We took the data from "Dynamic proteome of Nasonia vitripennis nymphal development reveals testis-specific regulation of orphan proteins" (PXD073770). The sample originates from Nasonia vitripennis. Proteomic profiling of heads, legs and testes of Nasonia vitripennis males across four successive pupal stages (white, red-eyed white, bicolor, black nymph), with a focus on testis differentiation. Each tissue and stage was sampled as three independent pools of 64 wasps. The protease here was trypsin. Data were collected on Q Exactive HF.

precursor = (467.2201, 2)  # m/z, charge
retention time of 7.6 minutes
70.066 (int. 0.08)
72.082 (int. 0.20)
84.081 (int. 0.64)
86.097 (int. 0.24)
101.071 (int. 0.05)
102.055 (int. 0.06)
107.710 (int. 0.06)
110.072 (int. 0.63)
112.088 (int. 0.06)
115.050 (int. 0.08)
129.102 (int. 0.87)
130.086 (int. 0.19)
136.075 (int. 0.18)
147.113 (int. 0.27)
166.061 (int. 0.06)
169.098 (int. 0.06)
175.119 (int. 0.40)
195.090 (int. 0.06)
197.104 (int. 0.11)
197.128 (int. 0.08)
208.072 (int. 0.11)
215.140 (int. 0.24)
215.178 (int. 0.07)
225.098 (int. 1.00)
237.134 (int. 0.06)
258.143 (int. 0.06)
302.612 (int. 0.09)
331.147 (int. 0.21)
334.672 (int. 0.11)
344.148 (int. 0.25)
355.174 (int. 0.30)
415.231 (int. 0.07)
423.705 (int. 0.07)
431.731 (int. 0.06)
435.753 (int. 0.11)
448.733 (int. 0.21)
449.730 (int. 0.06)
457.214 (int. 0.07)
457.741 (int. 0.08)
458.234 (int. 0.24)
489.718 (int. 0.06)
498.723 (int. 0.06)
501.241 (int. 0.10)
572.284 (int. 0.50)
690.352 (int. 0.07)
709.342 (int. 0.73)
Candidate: SHHAYYR
Posterior probability: 0.98
PTMs: none; Calculated monoisotopic mass: 932.4253 Da; Precursor error: +0.4 ppm; Explained intensity: 46%; Observed mass: 932.426 Da; Stretches of unproven order: none
Annotation: 225.10 b2 | 709.34 y5 | 110.07 imm. H | 572.28 y4 | 175.12 y1 | 355.17 y5(2+) | 344.15 b3-H2O | 136.08 imm. Y | 197.10 a2 | 501.24 y3 | 423.71 y6(2+) | 112.09 imm. R-NH3